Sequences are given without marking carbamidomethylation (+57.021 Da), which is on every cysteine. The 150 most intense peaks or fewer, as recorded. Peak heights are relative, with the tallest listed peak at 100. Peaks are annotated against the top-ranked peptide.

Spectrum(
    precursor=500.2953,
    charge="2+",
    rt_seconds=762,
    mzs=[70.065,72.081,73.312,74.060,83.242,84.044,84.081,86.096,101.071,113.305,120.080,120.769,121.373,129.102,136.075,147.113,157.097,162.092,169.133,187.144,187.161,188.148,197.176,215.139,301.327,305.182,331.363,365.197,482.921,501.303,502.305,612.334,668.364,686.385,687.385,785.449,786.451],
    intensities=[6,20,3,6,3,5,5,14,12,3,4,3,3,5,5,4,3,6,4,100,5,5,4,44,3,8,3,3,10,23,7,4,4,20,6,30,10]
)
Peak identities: 187.144 a_2, 215.139 b_2, 785.449 y_8, 686.385 y_7, 72.081 imm(V), 86.096 imm(L/I), 101.071 imm(Q), 786.451 y_8 13C, 305.182 y_3, 74.060 a_1, 70.065 imm(P), 687.385 y_7 13C, 84.044 imm(Q-17), 84.081 imm(K-17), 188.148 a_2 13C, 129.102 y_1-18, 612.334 y_6-17, 147.113 y_1, 157.097 int. VG
Best candidate: TLVGQPVGTK
Confidence: fairly high, 90%
Modified residues: none
Calculated mass: 998.5760 Da
Share of listed intensity explained: 76%
Backbone bonds with an ion: 4 of 9
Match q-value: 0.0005
Order not shown by the fragments: T1-L2, G4-V7, G8-T9

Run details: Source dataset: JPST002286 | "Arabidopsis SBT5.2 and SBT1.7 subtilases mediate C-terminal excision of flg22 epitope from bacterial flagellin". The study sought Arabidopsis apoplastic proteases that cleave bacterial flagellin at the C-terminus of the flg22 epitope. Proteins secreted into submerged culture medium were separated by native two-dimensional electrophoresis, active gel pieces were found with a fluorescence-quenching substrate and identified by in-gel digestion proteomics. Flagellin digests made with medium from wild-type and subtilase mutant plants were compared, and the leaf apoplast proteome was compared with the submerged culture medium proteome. Sample conditions: organism: Arabidopsis thaliana; strain: Columbia; material: native 2D gel piece of submerged culture medium; genotype: wild type; medium: B5 liquid medium with 1% sucrose; extract: in-gel Lys-C/trypsin digest. Digestion was done with trypsin. Acquisition details: instrument Q Exactive, fragmentation HCD.